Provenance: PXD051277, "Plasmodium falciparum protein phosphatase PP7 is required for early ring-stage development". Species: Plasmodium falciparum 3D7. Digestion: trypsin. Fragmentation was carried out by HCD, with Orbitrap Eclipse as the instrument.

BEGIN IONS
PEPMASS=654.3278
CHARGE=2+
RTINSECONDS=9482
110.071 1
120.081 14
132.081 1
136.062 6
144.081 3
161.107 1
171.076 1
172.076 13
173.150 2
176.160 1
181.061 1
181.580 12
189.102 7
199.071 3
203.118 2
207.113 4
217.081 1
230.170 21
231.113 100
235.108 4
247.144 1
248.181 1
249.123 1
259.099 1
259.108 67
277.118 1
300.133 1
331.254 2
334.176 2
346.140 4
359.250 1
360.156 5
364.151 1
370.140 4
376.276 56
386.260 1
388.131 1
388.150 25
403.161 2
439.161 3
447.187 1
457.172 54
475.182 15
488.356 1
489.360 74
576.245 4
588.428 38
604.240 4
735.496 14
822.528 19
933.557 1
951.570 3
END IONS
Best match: (+42.01)-S(+79.97)FESFVLK(+229.16)
Confidence in the match: 0.99
Not ruled out: n/a
Modified residues: acetylation on the N-terminus, phosphorylation on S1 and a TMT 6/10/11-plex tag on K8
Matched intensity: 61%
Backbone bonds with an ion: 6 of 7
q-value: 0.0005
Protein match: Magnesium transporter (PF3D7_1304200.1, A0A143ZWJ6)
Location: 2-9
Taxon: Plasmodium falciparum
Neutral mass: 1306.641 Da
Residues the ladder does not order: S1-F2
Fragment ions: y(1) at 376.276; y(2) at 489.360; y(3) at 588.428; y(4) at 735.496; y(5) at 822.528; y(6) at 951.570; y(1)-NH3 at 359.250; y(6)-H2O at 933.557; b(2)-H3PO4 at 259.108; b(3)-H3PO4 at 388.150; b(4)-H3PO4 at 475.182; internal-ES-H2O at 199.071; internal-SF-CO at 207.113; internal-ES at 217.081; internal-SF at 235.108; internal-FV at 247.144; internal-FE-CO at 249.123; internal-FE at 277.118; internal-SFV at 334.176; internal-FES-H2O at 346.140; internal-FES at 364.151; immonium F at 120.081; whole tag at 230.170